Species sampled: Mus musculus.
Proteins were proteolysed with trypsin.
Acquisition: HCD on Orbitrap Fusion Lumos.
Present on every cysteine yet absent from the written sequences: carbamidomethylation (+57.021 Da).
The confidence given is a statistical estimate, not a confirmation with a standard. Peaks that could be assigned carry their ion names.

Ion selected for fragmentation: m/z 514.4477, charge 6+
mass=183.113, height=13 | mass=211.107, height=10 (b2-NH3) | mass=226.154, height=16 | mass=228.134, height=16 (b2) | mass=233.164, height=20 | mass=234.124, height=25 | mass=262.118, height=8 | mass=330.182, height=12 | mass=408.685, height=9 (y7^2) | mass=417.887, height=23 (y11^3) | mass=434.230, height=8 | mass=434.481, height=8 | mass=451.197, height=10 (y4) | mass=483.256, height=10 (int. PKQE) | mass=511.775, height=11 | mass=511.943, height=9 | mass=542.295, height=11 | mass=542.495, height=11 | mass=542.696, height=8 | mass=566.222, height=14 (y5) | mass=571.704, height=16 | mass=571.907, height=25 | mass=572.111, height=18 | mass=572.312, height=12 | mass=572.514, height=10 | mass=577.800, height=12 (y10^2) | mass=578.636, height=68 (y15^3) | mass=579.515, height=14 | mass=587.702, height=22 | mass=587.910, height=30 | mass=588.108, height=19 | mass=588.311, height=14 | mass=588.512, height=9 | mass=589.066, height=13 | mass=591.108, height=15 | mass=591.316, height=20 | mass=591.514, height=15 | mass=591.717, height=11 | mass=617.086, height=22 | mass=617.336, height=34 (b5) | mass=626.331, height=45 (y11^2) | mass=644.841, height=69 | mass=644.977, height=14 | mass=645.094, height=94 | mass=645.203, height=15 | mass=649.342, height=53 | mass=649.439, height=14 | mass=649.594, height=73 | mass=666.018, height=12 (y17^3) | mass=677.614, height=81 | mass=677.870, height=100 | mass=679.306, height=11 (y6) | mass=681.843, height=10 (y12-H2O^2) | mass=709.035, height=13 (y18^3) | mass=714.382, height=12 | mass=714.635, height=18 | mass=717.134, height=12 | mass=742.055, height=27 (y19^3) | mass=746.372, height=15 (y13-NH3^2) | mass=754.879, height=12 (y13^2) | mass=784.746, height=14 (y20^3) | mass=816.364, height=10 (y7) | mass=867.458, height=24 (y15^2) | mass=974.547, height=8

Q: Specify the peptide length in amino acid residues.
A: Peptide length = 26 residues.

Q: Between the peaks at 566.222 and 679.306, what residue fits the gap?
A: The spacing of 113.084 matches leucine or isoleucine (L/I), whose residue mass is 113.084.

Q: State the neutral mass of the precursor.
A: Evaluating 6 × (m/z − 1.00728) gives 3080.643 Da.

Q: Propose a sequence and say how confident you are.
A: LNFLEIKVEYVPKQEPPKIHLDCSGK
Conf.: 0.99
Other possibilities: none in contention

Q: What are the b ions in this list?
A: b2 and b5.

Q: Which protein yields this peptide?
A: Myosin-binding protein C, fast-type (Mybpc2, Q5XKE0), residues 518 to 543.

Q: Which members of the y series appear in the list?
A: y4, y5, y6, y7, y10, y11, y13, y15, y17, y18, y19 and y20.